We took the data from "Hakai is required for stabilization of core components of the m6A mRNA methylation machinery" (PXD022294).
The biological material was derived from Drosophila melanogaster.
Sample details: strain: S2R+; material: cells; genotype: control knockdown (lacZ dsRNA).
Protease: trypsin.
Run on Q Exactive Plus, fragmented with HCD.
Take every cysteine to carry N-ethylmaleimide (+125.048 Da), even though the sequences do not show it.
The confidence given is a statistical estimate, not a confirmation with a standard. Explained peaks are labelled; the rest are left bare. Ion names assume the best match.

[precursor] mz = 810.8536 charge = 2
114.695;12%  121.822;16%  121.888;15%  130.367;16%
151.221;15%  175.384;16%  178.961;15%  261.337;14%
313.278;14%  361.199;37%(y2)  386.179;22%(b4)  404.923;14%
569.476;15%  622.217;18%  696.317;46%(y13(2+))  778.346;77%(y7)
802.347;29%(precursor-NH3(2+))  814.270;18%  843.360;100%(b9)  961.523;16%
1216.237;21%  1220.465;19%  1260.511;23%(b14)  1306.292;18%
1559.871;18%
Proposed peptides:
- GGDRPSASN(+0.98)GGSSEWR [good]
Chemical formula: C64H97N23O27
Mass error: +0.1 ppm
Backbone bonds with an ion: 4 of 15
Species: Drosophila melanogaster
Residues the ladder does not order: G1-D3, P5-N9, G10-E14, W15-R16